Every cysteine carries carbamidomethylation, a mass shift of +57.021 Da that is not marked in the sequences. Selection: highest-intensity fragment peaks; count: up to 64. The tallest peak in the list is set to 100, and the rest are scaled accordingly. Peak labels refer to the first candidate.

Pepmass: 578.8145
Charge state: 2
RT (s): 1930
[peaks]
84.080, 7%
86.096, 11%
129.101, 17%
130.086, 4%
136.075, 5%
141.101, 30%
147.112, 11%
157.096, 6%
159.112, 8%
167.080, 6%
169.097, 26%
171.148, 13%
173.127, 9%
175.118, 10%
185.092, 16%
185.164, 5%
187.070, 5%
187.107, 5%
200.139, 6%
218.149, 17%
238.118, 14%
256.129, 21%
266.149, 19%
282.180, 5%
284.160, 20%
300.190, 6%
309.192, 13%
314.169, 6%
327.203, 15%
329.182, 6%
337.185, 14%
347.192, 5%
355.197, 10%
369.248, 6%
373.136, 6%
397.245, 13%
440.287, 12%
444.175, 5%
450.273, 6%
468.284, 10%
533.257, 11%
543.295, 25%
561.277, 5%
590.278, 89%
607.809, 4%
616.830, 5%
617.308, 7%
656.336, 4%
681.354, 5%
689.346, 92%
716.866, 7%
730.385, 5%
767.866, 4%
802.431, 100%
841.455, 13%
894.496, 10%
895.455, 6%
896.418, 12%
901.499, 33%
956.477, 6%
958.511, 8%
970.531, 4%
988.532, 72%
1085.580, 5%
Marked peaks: 147.112 y1 | 218.149 y2 | 347.192 y3 | 533.257 y5 | 590.278 y6 | 689.346 y7 | 802.431 y8 | 901.499 y9 | 988.532 y10 | 1085.580 y11 | 543.295 y11²⁺ | 169.097 b2 | 256.129 b3 | 355.197 b4 | 468.284 b5 | 129.101 y1-H2O | 130.086 y1-NH3 | 200.139 y2-H2O | 329.182 y3-H2O | 238.118 b3-H2O | 337.185 b4-H2O | 450.273 b5-H2O | 141.101 a2 | 327.203 a4 | 440.287 a5 | 157.096 internal-VG | 159.112 internal-SV-CO | 167.080 internal-PS-H2O | 185.092 internal-PS | 187.070 internal-GE | 187.107 internal-SV | 266.149 internal-PSV-H2O | 282.180 internal-SVL-H2O | 284.160 internal-PSV | 300.190 internal-SVL | 369.248 internal-VLVG | 373.136 internal-GGEE | 397.245 internal-PSVL | 84.080 immonium K-NH3 | 86.096 immonium L/I
Ranked matches:
#1 APSVLVGGEEAK	99%
Formula: C50H85N13O18
Mass error: +0.8 ppm
Matched intensity: 82%
Bonds covered: 10 of 11
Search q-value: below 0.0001
Species: Toxoplasma gondii
Order not shown by the fragments: G8-E9

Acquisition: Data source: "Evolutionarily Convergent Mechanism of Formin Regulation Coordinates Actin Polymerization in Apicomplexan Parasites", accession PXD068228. Material from Toxoplasma gondii ME49 was analysed. Sample details: strain: ME49; extract: in-gel tryptic digest. Digested with trypsin. Instrument | Orbitrap Eclipse.